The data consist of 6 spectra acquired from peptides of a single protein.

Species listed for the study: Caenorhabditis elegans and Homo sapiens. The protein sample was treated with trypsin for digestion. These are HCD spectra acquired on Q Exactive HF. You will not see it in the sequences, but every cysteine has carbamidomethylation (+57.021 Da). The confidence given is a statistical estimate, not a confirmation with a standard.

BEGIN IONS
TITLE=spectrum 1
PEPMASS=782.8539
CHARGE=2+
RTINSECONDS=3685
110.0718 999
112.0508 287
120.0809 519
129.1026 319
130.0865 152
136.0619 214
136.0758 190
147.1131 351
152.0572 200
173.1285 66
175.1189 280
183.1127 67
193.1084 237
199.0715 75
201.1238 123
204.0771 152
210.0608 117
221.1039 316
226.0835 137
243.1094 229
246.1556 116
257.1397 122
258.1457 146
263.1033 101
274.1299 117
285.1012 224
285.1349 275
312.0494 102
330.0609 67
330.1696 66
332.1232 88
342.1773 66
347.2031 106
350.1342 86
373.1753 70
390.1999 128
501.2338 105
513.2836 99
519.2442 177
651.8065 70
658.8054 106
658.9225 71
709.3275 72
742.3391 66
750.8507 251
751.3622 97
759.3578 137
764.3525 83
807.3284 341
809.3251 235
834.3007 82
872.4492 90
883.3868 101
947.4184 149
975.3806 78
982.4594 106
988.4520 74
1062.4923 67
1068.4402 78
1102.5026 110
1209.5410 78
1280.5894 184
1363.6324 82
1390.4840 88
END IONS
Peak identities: y1+ +K at 147.11, y3+ +NE at 390.20, y4+ +E at 519.24, y9+ at 1062.49, y10+ +F at 1209.54, y11+ +A at 1280.59, b2+ +HM(ox) at 285.10, b7+ at 834.30, y1-H2O+ at 129.10, y1-NH3+ at 130.09, y2-H2O+ at 258.15, y3-NH3+ at 373.18, y4-H2O+ at 501.23, y12-CH4SO+ at 1363.63, b2-CH4SO+ at 221.10, b8-CH4SO+ at 883.39, b9-CH4SO+ at 982.46, parent-CH4SO++ at 750.85, int FDS-H2O at 332.12, int FDS at 350.13, immonium H at 110.07, immonium F at 120.08
Hits:
1) HM(ox)AFDSELVENEK - 99%

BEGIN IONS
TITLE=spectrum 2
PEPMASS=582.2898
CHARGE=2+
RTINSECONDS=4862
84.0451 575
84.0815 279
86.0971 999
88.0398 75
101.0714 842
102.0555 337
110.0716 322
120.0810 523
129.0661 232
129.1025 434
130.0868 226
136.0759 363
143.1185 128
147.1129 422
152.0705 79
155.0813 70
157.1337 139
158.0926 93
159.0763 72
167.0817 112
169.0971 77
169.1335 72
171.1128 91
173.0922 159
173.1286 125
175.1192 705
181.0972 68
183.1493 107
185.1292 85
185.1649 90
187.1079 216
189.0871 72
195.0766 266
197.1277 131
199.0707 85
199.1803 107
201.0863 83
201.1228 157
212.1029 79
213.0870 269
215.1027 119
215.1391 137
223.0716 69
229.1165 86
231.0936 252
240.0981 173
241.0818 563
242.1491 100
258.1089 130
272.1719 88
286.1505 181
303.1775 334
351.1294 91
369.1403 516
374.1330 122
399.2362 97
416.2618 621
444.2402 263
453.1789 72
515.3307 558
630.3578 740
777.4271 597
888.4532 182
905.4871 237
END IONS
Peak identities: y1+ +R at 175.12, y2+ +Q at 303.18, y3+ +L at 416.26, y4+ +V at 515.33, y5+ +D at 630.36, y6+ +F at 777.43, y7+ +Q at 905.49, y1-NH3+ at 158.09, y2-NH3+ at 286.15, y3-NH3+ at 399.24, y7-NH3+ at 888.45, y7-H2O++ at 444.24, b2-H2O+ at 241.08, b3-H2O+ at 369.14, a1+ at 102.06, int DV-CO at 187.11, int DV at 215.10, int EQ-H2O at 240.10, int LQ at 242.15, int EQ at 258.11, immonium E-H2O at 84.05, immonium L/I at 86.10, immonium D at 88.04, immonium Q at 101.07, immonium F at 120.08
Hits:
1) EEQFDVLQR - 99%

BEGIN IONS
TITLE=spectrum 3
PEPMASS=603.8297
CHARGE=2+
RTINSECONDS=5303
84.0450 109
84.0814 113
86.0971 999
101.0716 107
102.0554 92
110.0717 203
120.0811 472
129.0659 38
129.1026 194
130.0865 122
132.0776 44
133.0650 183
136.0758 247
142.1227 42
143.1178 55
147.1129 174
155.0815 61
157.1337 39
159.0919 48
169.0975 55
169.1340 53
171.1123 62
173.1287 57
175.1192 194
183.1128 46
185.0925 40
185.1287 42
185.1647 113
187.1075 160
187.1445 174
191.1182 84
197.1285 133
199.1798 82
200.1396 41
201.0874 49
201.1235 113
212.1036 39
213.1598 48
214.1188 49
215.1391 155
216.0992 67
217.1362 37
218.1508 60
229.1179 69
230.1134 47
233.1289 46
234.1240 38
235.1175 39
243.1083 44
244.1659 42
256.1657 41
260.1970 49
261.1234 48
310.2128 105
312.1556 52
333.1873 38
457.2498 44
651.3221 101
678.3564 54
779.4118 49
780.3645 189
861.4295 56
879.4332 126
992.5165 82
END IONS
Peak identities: y1+ +R at 175.12, y5+ at 651.32, y6+ +E at 780.36, y7+ +V at 879.43, y8+ +L at 992.52, b2+ +LT at 215.14, y7-H2O+ at 861.43, b2-H2O+ at 197.13, b3-H2O+ at 310.21, a2+ at 187.14, int LV-CO at 185.16, int VE-CO at 201.12, int LV at 213.16, int VE at 229.12, int QN at 243.11, immonium E-H2O at 84.05, immonium L/I at 86.10, immonium Q at 101.07, immonium E at 102.06, immonium F at 120.08
Hits:
1) LTLVEQNFSR - 99%

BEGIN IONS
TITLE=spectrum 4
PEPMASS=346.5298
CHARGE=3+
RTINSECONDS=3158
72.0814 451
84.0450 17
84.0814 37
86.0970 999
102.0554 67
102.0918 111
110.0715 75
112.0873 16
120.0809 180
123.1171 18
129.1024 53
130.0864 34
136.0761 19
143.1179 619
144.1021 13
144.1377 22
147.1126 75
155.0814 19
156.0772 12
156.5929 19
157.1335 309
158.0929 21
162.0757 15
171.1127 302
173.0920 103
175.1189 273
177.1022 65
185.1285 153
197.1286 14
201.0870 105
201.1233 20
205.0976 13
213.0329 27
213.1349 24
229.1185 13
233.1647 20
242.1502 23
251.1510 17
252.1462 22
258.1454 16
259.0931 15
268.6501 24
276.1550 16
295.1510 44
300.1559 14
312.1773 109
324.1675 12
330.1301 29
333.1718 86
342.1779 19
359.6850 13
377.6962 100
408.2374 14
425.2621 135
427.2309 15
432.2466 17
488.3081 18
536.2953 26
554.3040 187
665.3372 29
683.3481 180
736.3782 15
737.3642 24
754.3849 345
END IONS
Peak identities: y1+ +R at 175.12, y2+ +H at 312.18, y2++ at 156.59, y3+ +L at 425.26, y3++ at 213.13, y4+ +E at 554.30, y5+ +E at 683.35, y5++ at 342.18, y6+ +A at 754.38, y6++ at 377.70, y7++ +V at 427.23, b2+ +LA at 185.13, y1-NH3+ at 158.09, y2-NH3+ at 295.15, y3-NH3+ at 408.24, y4-H2O+ at 536.30, y4-H2O++ at 268.65, y5-H2O+ at 665.34, y5-H2O++ at 333.17, y6-H2O+ at 736.38, y6-NH3+ at 737.36, a2+ at 157.13, int AV-CO at 143.12, int AV at 171.11, int AE-CO at 173.09, int AE at 201.09, int AVA at 242.15, int LH at 251.15, int EE at 259.09, int VAE at 300.16, int AEE at 330.13, immonium V at 72.08, immonium E-H2O at 84.05, immonium L/I at 86.10, immonium E at 102.06, immonium H at 110.07, immonium R-NH3 at 112.09
Hits:
1) LAVAEELHR - 99%

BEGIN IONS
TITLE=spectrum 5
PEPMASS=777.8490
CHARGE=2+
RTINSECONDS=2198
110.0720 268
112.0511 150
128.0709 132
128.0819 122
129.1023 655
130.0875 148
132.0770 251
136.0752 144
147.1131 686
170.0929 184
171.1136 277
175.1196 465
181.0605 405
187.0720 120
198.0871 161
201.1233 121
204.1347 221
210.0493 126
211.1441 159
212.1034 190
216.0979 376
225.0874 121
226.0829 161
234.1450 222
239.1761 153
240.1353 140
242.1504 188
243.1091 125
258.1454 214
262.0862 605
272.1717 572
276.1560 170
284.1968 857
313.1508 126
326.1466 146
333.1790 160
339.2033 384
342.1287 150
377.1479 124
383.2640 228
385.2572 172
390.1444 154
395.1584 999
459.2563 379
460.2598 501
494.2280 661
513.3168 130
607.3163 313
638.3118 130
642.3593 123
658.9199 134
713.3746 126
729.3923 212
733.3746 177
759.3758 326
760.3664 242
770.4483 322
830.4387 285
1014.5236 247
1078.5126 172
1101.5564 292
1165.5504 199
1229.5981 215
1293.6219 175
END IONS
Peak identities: y1+ +R at 175.12, y2+ +P at 272.17, y3+ +L at 385.26, y4+ +Q at 513.32, y5+ +E at 642.36, y6+ +S at 729.39, y7+ +T at 830.44, y9+ +TM(ox) at 1078.51, y10+ +S at 1165.55, y11+ +Q at 1293.62, b2+ +NM(ox) at 262.09, b3+ +Q at 390.14, y9-CH4SO+ at 1014.52, y10-CH4SO+ at 1101.56, y11-H2O++ at 638.31, b2-CH4SO+ at 198.09, b3-CH4SO+ at 326.15, int QLP at 339.20
Hits:
1) NM(ox)QSTM(ox)TSEQLPR - 99%

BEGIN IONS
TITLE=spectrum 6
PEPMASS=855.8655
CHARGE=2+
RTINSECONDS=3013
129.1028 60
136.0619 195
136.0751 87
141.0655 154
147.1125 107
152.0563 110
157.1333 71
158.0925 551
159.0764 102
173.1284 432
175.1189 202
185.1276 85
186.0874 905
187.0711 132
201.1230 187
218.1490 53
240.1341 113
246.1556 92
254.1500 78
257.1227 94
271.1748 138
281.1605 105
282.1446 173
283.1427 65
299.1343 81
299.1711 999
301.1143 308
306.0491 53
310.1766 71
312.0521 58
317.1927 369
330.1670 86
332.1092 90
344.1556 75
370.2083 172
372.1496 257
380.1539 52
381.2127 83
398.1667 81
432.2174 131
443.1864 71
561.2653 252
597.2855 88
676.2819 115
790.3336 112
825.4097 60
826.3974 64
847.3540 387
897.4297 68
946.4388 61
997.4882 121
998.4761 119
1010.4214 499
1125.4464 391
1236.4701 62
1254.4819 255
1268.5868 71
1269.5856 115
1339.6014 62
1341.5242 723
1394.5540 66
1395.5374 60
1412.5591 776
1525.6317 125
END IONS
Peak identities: y1+ +R at 175.12, y2+ +A at 246.16, y3+ +A at 317.19, y4+ +D at 432.22, y5+ +E at 561.27, y6+ +D at 676.28, y7+ +N at 790.33, y8+ +G at 847.35, y9+ +Y at 1010.42, y10+ +D at 1125.45, y11+ +E at 1254.48, y12+ +S at 1341.52, y13+ +A at 1412.56, y14+ +L at 1525.63, b2+ +NA at 186.09, b3+ +L at 299.17, b4+ +A at 370.21, y11-H2O+ at 1236.47, y13-NH3+ at 1395.54, b3-H2O+ at 281.16, b3-NH3+ at 282.14, a2+ at 158.09, a3+ at 271.17, int AS-H2O at 141.07, int AL-CO at 157.13, int AS at 159.08, int AL at 185.13, int DA at 187.07, int SED at 332.11, immonium Y at 136.08
Hits:
1) NALASEDYGNDEDAAR - 99%

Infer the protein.
Spectrin beta chain (sma-1, G5EFW3, Caenorhabditis elegans).